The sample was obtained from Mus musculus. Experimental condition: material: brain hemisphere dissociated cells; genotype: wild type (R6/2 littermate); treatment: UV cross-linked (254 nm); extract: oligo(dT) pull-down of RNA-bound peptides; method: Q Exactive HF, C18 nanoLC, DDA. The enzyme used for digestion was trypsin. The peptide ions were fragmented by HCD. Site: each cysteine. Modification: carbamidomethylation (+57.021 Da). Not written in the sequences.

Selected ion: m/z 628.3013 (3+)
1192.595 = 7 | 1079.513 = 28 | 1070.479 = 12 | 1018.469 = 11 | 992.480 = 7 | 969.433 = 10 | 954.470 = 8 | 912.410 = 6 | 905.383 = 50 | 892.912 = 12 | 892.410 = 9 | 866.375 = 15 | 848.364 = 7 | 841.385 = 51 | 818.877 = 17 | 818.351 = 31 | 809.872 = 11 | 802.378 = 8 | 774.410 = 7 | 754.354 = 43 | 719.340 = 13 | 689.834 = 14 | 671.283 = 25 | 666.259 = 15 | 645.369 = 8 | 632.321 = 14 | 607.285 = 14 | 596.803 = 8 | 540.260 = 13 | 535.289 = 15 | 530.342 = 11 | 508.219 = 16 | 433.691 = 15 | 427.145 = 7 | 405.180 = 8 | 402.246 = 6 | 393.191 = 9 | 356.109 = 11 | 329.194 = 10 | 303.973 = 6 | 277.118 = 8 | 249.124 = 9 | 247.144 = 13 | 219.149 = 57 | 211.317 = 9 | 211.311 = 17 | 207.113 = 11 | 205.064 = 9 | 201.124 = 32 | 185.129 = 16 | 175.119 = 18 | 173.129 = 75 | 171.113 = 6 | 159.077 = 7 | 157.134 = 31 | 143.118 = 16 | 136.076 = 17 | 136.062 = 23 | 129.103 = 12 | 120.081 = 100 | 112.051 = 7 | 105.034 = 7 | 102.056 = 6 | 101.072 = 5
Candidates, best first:
- VFEEDALSW(diox)EDKLNR, probability 90%
Modified residues: dioxidation on W9
Chemical formula: C82H123N21O30
Calculated mass: 1881.8745 Da
Explained intensity: 37%
Protein's organism: Mus musculus
Neutral mass: 1881.882 Da
Stretches of unproven order: L13-N14
Ion assignments: {"102.056": "immonium E", "120.081": "immonium F", "175.119": "y1", "219.149": "a2", "247.144": "b2", "402.246": "y3", "530.342": "y4", "540.260": "y8 2+", "596.803": "y9 2+", "632.321": "y10 2+", "645.369": "y5", "689.834": "y11 2+", "754.354": "y12 2+", "774.410": "y6", "809.872": "y13-H2O 2+", "818.877": "y13 2+", "892.410": "y14 2+", "892.912": "y14 2+ M+1", "992.480": "y7", "1079.513": "y8", "1192.595": "y9"}